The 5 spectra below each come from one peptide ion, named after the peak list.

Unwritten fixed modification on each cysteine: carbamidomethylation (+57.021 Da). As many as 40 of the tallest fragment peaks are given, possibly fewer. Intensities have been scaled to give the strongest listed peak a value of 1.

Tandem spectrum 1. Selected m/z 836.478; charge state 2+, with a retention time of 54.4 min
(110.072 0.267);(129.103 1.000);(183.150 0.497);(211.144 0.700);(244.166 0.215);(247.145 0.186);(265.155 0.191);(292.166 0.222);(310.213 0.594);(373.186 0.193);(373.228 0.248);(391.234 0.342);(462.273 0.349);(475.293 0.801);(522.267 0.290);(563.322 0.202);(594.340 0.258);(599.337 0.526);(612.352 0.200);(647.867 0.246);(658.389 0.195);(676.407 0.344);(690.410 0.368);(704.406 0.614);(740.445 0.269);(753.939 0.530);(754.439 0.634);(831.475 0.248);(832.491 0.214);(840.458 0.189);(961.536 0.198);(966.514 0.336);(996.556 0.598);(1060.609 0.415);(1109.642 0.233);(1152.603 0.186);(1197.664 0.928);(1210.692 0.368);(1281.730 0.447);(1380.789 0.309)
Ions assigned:
265.155	y2 +VF
475.293	y4 +PL
612.352	y5 +H
840.458	y7 +EV
996.556	y9 +GV
1109.642	y10 +L
1210.692	y11 +T
1281.730	y12 +A
1380.789	y13 +V
292.166	b2 +KY
391.234	b3 +V
462.273	b4 +A
563.322	b5 +T
676.407	b6 +L
832.491	b8 +GV
961.536	b9 +E
1060.609	b10 +V
1197.664	b11 +H
599.337	b11(2+)
647.867	b12(2+) +P
704.406	b13(2+) +L
753.939	b14(2+) +V
247.145	y2-H2O
373.228	b3-H2O
658.389	b6-H2O
183.150	PL-CO internal
211.144	PL internal
310.213	PLV internal
110.072	imm(H)
754.439	b14(2+) isotope
Likeliest peptide: KYVATLGVEVHPLVF
Confidence: 99%
Source protein: GTP-binding nuclear protein Ran (RAN, P62826) | Species: Homo sapiens

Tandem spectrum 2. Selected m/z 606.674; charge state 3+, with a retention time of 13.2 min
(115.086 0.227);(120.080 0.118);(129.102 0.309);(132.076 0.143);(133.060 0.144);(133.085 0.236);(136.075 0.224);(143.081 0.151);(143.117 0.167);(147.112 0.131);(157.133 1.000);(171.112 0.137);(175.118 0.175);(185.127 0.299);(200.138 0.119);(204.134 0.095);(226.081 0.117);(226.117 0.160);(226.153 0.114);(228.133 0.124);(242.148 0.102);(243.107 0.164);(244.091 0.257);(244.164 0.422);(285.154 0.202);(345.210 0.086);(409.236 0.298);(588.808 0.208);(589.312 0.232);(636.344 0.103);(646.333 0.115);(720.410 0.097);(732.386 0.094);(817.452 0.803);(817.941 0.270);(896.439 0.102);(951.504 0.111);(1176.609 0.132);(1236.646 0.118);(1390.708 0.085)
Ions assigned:
147.112	y1 +K
244.164	y2 +P
345.210	y3 +T
1236.646	y10
732.386	y12(2+) +NI
185.127	b2 +AL
242.148	b3 +G
129.102	y1-H2O
226.153	y2-H2O
157.133	a2
143.117	LG-CO internal
171.112	LG internal
200.138	LN-CO internal
228.133	LN internal
285.154	GLN internal
136.075	imm(Y)
Likeliest peptide: ALGLNIYEKDDKLTPK
Confidence: 90%
Source protein: Ezrin (EZR, P15311) | Species: Homo sapiens

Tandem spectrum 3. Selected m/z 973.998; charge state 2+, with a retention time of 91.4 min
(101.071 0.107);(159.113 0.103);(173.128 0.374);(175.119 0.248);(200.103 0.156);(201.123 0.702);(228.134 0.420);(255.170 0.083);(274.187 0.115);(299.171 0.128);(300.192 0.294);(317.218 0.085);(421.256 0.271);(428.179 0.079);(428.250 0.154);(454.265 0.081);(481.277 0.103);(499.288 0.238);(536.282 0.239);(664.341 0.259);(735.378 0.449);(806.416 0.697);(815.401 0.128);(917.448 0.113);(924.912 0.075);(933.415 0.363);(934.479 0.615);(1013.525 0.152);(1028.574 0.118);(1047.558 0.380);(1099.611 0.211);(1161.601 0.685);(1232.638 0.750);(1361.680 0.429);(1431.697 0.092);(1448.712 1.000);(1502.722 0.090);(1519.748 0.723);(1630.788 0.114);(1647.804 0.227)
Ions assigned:
175.119	y1 +R
274.187	y2 +V
421.256	y3 +F
536.282	y4 +D
664.341	y5 +Q
735.378	y6 +A
806.416	y7 +A
934.479	y8 +Q
1047.558	y9 +L
1161.601	y10 +N
1232.638	y11 +A
1361.680	y12 +E
1448.712	y13 +S
1519.748	y14 +A
1647.804	y15 +Q
201.123	b2 +SL
300.192	b3 +V
428.250	b4 +Q
499.288	b5 +A
1013.525	b10
917.448	y8-NH3
1431.697	y13-NH3
1502.722	y14-NH3
1630.788	y15-NH3
815.401	y15-H2O(2+)
481.277	b5-H2O
173.128	a2
200.103	QA internal
228.134	VQ internal
299.171	VQA internal
101.071	imm(Q)
Likeliest peptide: SLVQASEANLQAAQDFVR
Confidence: 99%
Source protein: Inter-alpha-trypsin inhibitor heavy chain H1 (ITIH1, P19827) | Species: Homo sapiens

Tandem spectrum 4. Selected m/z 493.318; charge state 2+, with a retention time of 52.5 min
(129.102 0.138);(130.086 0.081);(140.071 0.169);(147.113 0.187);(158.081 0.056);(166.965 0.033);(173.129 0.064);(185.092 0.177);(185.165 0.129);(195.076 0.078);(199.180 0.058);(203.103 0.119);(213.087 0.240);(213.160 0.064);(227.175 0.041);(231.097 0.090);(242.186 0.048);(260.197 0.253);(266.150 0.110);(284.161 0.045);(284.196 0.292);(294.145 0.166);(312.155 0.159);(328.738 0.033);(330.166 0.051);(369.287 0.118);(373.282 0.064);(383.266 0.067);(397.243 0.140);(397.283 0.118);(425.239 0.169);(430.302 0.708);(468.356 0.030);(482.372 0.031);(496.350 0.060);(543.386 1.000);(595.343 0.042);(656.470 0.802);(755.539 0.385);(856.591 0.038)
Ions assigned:
147.113	y1 +K
260.197	y2 +L
373.282	y3 +L
430.302	y4 +G
543.386	y5 +L
656.470	y6 +I
328.738	y6(2+)
755.539	y7 +V
856.591	y8 +T
231.097	b2 +ET
330.166	b3 +V
129.102	y1-H2O
130.086	y1-NH3
242.186	y2-H2O
213.087	b2-H2O
312.155	b3-H2O
425.239	b4-H2O
595.343	b6-H2O
203.103	a2
185.165	VI-CO internal
199.180	IL-CO internal
213.160	VI internal
227.175	IL internal
284.196	ILG internal
383.266	VILG internal
397.283	ILGL internal
Likeliest peptide: ETVILGLLK
Confidence: 99%

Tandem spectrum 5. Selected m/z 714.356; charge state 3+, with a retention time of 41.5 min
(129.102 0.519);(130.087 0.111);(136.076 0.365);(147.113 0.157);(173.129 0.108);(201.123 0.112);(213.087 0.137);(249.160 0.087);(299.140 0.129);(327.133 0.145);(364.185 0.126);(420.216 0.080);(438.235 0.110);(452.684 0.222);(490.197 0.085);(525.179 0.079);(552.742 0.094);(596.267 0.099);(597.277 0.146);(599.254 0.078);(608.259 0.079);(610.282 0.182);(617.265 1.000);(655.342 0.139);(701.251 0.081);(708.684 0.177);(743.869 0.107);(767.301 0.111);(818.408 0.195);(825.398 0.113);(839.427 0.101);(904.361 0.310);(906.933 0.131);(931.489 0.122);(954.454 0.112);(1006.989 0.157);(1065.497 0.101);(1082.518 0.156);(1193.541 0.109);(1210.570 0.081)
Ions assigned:
147.113	y1 +K
438.235	y3 +YQ
610.282	y5 +GD
839.427	y7 +TK
420.216	y7(2+)
954.454	y8 +D
1082.518	y9 +Q
1210.570	y10 +Q
743.869	y12(2+) +YI
825.398	y13(2+) +Y
906.933	y14(2+) +Y
1006.989	y16(2+) +SL
655.342	b5
818.408	b6 +Y
931.489	b7 +I
129.102	y1-H2O
130.087	y1-NH3
1065.497	y9-NH3
1193.541	y10-NH3
597.277	y10-NH3(2+)
708.684	p-NH3(3+)
173.129	SL-CO internal
201.123	SL internal
299.140	YY-CO internal
327.133	YY internal
364.185	SLY internal
490.197	YYY internal
136.076	imm(Y)
Likeliest peptide: KSLYYYIQQDTKGDYQK
Confidence: 99%

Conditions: The origin of the sample is Homo sapiens. For these spectra the fragmentation method was HCD.